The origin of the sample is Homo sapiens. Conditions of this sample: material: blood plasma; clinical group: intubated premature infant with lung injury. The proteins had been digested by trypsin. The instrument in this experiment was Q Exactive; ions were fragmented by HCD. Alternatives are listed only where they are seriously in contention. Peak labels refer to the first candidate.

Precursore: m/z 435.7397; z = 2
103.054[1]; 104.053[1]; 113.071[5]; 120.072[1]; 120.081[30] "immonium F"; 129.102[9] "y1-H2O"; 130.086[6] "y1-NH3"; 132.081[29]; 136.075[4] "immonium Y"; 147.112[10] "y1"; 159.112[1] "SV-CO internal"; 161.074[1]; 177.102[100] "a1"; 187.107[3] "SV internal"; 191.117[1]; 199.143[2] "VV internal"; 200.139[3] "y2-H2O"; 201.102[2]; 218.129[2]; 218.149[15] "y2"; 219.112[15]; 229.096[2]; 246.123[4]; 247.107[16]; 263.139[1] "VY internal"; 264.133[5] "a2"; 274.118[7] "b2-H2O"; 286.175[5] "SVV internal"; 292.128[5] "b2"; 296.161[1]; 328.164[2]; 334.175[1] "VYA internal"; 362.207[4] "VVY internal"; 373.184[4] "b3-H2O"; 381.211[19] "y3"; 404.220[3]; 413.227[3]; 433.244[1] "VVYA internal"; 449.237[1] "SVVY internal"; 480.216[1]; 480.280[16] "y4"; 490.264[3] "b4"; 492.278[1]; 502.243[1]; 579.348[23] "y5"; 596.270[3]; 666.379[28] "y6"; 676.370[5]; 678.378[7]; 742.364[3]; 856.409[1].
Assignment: [Carbamidomethyl]-FSVVYAK
How sure: moderate
Measured neutral mass: 869.465 Da